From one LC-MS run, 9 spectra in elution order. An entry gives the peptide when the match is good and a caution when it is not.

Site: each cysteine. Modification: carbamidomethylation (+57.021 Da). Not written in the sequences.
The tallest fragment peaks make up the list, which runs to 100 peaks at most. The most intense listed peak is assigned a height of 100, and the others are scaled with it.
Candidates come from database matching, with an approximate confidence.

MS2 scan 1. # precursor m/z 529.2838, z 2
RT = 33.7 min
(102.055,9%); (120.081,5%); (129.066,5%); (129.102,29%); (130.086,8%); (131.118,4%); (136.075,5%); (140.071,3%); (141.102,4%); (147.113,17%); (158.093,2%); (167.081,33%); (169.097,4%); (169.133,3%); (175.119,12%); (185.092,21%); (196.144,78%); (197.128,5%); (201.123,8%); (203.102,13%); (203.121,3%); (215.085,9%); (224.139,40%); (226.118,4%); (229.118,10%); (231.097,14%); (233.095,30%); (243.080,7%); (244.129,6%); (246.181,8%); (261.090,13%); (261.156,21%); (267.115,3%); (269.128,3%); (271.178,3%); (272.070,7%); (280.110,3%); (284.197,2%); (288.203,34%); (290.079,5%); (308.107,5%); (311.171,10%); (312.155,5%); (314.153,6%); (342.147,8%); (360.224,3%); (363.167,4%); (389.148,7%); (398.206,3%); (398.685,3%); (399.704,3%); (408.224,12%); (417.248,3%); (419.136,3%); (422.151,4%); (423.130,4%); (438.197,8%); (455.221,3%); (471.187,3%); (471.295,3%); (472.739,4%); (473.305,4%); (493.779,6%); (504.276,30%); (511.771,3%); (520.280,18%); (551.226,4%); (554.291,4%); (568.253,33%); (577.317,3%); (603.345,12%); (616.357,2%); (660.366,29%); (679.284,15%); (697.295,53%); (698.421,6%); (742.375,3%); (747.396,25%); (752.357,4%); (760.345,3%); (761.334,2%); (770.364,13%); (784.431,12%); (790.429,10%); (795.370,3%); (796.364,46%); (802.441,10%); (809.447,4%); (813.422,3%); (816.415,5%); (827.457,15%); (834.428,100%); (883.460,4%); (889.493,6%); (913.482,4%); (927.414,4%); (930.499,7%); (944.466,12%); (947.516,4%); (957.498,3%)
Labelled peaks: 175.12: y1 +R, 288.20: y2 +L, 417.25: y3 +E, 816.42: y7, 944.47: y8 +Q, 472.74: y8++, 770.36: b7, 883.46: b8 +L, 158.09: y1-NH3, 271.18: y2-NH3, 399.70: y7-H2O++, 224.14: b2-H2O, 752.36: b7-H2O, 742.38: a7, 520.28: parent-H2O++, 102.06: immonium E
Potential peptides:
- LQAAQEELR | low
- TEEGLGPNIK | very low
The evidence is split between these peptides.
Apparently also in the isolation window: EMVECFNK (2+, m/z 528.73): 147.11: y1, 261.09: b2, 261.16: y2, 408.22: y3, 568.25: y4, 697.30: y5, 796.36: y6

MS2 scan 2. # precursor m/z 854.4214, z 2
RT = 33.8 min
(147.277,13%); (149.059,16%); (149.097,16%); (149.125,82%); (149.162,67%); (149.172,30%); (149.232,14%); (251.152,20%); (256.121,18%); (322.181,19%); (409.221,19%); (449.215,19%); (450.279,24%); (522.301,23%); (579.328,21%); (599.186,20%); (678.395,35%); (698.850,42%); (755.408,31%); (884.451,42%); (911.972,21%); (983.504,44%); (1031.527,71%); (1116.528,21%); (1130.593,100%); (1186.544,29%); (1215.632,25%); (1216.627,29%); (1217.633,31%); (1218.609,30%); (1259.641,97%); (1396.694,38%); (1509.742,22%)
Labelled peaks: 449.22: y4, 884.45: y8, 1186.54: y11 +ACA, 409.22: b4, 522.30: b5 +L, 1259.64: b12
Potential peptides:
- SALHLACAGQHLACAK | high
Molecular formula: C71H118N24O21S2
Apparently also in the isolation window: KAIHEVFEVGVTSHR (2+, m/z 854.96): 579.33: b5, 678.40: b6, 1031.53: y9, 1130.59: y10, 1396.69: y12

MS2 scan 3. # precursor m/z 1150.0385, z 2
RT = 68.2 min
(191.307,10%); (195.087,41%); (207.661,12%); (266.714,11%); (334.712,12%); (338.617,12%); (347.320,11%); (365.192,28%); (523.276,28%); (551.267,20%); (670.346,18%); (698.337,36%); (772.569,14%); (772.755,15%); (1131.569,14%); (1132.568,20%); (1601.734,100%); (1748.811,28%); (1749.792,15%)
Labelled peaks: 1601.73: y13, 1748.81: y14 +F, 195.09: b2 +GH, 365.19: b4 +IG, 551.27: b5 +W, 698.34: b6 +F, 523.28: a5, 670.35: a6
Potential peptides:
- GHIGWFPAECVEEVQCKPR | low

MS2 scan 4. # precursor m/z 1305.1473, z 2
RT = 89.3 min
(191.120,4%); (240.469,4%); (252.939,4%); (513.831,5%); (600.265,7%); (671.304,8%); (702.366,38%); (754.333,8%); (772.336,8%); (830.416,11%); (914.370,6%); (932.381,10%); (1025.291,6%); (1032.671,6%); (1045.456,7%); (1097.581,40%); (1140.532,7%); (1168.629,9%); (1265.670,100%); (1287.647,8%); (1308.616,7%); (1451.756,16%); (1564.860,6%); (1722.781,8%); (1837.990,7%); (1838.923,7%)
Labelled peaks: 702.37: y6, 830.42: y7 +Q, 1097.58: y10 +PAV, 1168.63: y11 +A, 1265.67: y12 +P, 1451.76: y14 +SV, 1564.86: y15 +L, 1837.99: y18 +GDT, 600.27: b7, 772.34: b9 +TA, 1045.46: b12 +GDT, 754.33: b9-H2O, 1140.53: b13-H2O
Potential peptides:
- GDTPASATAGDTLSVPAPAVQPEESLK | high
Molecular formula: C111H181N29O43

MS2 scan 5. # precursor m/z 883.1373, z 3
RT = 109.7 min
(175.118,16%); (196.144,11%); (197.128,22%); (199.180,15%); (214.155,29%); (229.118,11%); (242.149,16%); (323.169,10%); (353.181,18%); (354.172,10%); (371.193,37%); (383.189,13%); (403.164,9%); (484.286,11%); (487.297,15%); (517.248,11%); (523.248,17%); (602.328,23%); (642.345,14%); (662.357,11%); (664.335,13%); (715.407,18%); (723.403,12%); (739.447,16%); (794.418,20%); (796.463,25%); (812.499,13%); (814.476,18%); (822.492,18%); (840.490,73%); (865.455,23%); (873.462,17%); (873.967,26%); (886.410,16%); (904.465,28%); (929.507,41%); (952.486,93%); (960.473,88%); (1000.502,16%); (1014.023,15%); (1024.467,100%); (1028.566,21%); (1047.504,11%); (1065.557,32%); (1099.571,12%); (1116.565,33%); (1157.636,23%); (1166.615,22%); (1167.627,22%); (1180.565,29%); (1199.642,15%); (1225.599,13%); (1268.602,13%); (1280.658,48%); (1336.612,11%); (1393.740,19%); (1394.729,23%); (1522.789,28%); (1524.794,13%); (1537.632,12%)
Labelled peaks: 175.12: y1 +R, 487.30: y4 +VNV, 602.33: y5 +D, 715.41: y6 +L, 814.48: y7 +V, 929.51: y8 +D, 1028.57: y9 +V, 1157.64: y10 +E, 904.47: y16++, 739.45: b7, 840.49: b8 +T, 796.46: y7-H2O, 822.49: b8-H2O, 812.50: a8, 323.17: int(PPQ), 523.25: int(PPQAE)
Potential peptides:
- RTPSLALTPPQAEQEVDVLDVNVR | high
Molecular formula: C114H191N33O39

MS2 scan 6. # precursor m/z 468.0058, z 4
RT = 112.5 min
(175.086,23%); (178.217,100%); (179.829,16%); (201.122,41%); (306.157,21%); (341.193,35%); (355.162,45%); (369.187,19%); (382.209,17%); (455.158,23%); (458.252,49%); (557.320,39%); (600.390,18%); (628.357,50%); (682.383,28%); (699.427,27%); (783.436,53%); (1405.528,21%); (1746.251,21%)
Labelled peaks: 341.19: y3 +HGK, 682.38: y6 +DII, 783.44: y7 +T, 458.25: b4, 557.32: b5 +V, 628.36: b6 +A
Potential peptides:
- RPFGVAVMDITDIIHGK | high
Molecular formula: C84H137N23O23S

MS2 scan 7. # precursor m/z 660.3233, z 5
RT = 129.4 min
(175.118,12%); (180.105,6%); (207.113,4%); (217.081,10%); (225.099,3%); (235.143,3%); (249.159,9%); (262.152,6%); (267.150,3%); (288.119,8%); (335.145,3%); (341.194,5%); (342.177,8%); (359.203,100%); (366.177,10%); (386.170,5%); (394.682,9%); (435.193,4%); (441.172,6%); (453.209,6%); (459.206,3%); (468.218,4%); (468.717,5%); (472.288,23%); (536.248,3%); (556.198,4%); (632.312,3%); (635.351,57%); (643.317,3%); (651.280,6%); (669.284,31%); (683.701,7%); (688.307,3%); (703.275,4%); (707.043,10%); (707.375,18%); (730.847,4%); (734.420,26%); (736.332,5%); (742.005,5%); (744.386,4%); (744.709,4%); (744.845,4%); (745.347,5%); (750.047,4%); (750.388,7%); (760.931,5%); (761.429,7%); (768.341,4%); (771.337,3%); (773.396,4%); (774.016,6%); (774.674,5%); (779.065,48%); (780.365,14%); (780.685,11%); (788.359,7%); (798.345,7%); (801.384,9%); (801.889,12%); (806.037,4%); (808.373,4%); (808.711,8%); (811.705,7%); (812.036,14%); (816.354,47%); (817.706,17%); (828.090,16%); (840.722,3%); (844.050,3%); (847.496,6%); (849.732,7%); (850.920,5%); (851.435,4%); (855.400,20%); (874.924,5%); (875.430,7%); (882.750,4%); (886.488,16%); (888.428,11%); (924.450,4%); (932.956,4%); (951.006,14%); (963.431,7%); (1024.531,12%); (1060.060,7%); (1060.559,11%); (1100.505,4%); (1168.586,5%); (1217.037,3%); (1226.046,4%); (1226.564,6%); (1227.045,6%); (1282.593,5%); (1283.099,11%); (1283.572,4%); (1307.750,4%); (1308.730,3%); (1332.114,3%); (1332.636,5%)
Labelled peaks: 175.12: y1 +R, 262.15: y2 +S, 359.20: y3 +P, 180.11: y3++, 472.29: y4 +I, 635.35: y5 +Y, 734.42: y6 +V, 847.50: y7 +L, 1307.75: y11, 760.93: y13++ +GR, 886.49: y15++ +HN, 951.01: y16++ +E, 1024.53: y17++ +F, 1060.06: y18++ +A, 707.04: y18+++, 750.05: y19+++ +E, 779.07: y20+++ +S, 828.09: y21+++ +F, 366.18: b3 +LDH, 453.21: b4 +S, 669.28: b6 +TD, 335.15: b6++, 816.35: b7 +F, 963.43: b8 +F, 1226.05: b21++, 817.71: b21+++, 1282.59: b22++ +L, 855.40: b22+++, 1332.11: b23++ +V, 888.43: b23+++, 341.19: y3-H2O, 342.18: y3-NH3, 435.19: b4-H2O, 536.25: b5-H2O, 651.28: b6-H2O, 798.35: b7-H2O, 1217.04: b21-H2O++, 788.36: a7, 217.08: int(TD), 225.10: int(HS), 288.12: int(SEA), 441.17: int(DHST), 707.38: y18+++ isotope, 750.39: y19+++ isotope, 761.43: y13++ isotope, 1060.56: y18++ isotope, 1283.10: b22++ isotope
Potential peptides:
- LDHSTDFFSEAFEHNGRPYSLLVYIPSR | very high
Molecular formula: C151H217N39O45

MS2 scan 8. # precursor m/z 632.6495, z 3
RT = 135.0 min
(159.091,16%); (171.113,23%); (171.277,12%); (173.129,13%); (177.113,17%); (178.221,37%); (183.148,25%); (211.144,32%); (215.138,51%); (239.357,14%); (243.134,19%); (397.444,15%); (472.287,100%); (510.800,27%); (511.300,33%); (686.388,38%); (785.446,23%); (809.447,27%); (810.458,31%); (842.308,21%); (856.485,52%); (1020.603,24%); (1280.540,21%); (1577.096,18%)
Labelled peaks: 472.29: y4, 686.39: y6 +VD, 785.45: y7 +V, 856.49: y8 +A, 842.31: b7
Potential peptides:
- EGETYFDVVAVVDPVTR | high
Molecular formula: C85H130N20O29

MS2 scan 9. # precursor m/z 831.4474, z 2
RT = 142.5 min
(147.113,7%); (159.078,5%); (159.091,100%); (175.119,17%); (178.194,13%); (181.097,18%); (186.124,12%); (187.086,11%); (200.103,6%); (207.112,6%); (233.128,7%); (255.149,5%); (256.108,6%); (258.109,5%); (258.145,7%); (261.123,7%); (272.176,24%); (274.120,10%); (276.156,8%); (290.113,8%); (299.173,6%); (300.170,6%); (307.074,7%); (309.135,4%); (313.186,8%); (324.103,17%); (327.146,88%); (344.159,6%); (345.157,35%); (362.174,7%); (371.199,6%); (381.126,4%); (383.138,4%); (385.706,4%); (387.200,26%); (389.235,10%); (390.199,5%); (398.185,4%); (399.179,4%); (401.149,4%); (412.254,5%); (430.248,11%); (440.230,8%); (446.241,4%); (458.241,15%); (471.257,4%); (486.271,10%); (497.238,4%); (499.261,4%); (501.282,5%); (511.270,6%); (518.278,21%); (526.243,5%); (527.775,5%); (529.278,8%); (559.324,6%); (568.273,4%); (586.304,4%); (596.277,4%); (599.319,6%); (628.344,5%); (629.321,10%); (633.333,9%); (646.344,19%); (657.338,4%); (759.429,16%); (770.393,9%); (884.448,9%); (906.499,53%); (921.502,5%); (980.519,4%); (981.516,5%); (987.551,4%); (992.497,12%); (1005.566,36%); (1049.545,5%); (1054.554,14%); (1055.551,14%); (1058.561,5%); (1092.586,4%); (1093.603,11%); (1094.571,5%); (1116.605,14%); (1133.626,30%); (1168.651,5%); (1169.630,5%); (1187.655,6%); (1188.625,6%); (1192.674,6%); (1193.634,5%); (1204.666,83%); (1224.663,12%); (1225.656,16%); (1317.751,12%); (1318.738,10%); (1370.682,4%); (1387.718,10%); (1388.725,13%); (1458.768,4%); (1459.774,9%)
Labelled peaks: 147.11: y1 +K, 276.16: y2 +E, 389.24: y3 +L, 518.28: y4 +E, 646.34: y5 +Q, 759.43: y6 +L, 906.50: y7 +F, 1005.57: y8 +V, 1133.63: y9 +Q, 1204.67: y10 +A, 1317.75: y11 +I, 159.08: b2 +AS, 345.16: b3 +W, 458.24: b4 +I, 529.28: b5 +A, 657.34: b6 +Q, 258.15: y2-H2O, 629.32: y5-NH3, 987.55: y8-H2O, 1116.61: y9-NH3, 327.15: b3-H2O, 440.23: b4-H2O, 511.27: b5-H2O, 430.25: a4, 501.28: a5, 200.10: int(AQ), 256.11: int(SW-H2O), 258.11: int(QE), 272.18: int(WI-CO), 274.12: int(SW), 299.17: int(AQV), 300.17: int(WI), 313.19: int(IAQ), 412.25: int(IAQV), 446.24: int(AQVF), 159.09: immonium W
Potential peptides:
- ASWIAQVFLQELEK | very high
Molecular formula: C78H120N18O22
Apparently also in the isolation window: YCGKPYTYAYGLGLNHFVPDR (3+, m/z 831.07): 175.12: y1, 324.10: b2, 381.13: b3, 387.20: y3, 486.27: y4, 770.39: y6, 1054.55: y9, 1387.72: y12

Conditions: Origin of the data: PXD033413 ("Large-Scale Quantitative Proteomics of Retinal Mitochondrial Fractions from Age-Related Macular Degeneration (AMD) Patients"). Sample from Homo sapiens. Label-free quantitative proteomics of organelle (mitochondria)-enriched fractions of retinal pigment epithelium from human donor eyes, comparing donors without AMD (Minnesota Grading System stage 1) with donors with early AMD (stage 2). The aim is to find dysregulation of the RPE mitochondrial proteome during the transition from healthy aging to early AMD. The sample: material: retinal pigment epithelium, organelle-enriched fraction; clinical group: early AMD (Minnesota Grading System stage 2). Peptides were generated by digestion with trypsin. Data acquired on Orbitrap Fusion Lumos.